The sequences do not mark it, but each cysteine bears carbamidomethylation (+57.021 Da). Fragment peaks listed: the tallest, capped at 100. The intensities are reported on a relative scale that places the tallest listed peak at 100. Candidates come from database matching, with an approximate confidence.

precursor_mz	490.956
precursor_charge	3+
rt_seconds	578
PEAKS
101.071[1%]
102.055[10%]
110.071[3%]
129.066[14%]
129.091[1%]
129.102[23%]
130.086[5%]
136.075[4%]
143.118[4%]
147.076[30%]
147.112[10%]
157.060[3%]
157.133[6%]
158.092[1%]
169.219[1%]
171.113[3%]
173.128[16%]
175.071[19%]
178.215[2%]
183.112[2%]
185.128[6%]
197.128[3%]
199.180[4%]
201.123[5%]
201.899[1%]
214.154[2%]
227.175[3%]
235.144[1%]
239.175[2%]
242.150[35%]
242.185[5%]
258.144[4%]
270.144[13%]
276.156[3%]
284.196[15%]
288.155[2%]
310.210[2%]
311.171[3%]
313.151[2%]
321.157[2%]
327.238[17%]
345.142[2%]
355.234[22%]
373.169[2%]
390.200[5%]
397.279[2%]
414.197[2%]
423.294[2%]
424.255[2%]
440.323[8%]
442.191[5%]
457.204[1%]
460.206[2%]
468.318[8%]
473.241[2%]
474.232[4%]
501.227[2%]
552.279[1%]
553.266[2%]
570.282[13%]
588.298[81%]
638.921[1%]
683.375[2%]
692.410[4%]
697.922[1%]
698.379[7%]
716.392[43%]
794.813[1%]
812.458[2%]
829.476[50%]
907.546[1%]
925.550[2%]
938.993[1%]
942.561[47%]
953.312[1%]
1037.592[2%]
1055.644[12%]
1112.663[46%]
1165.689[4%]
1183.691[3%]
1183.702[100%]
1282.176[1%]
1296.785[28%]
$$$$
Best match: SSIAGLLLKPTNEK [firm]
Mods: none | Formula: C65H115N17O21 | Share of listed intensity explained: 88% | Cleavages seen: 12 of 13 | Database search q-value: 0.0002 | Residues the ladder does not order: P10-T11
Peak labels:
1183.702 y11
588.298 y5
829.476 y7
942.561 y8
1112.663 y10
716.392 y6
242.150 internal IAG
147.076 a2
1296.785 y12
129.102 y1-H2O
355.234 internal IAGL
175.071 b2
173.128 internal SI-CO
284.196 internal GLL
129.066 internal AG
270.144 b3-H2O
570.282 y5-H2O
1055.644 y9
102.055 immonium E
147.112 y1
698.379 y6-H2O
157.133 internal IA-CO
185.128 internal IA
442.191 internal PTNE
242.185 internal LK
390.200 y3
201.123 internal SI
130.086 y1-NH3
1165.689 y11-H2O
143.118 internal GL-CO
199.180 internal LL-CO
692.410 y13++
258.144 y2-H2O
227.175 internal LL
276.156 y2
171.113 internal GL
157.060 b2-H2O
313.151 internal PTN
288.155 b3
373.169 y3-NH3
183.112 internal SI-H2O
397.279 internal GLLL
345.142 internal TNE
101.071 internal AG-CO

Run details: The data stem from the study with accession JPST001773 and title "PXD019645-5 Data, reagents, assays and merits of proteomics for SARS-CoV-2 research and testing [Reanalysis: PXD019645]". Protein digestion was performed with trypsin. MS used: Orbitrap Fusion Lumos.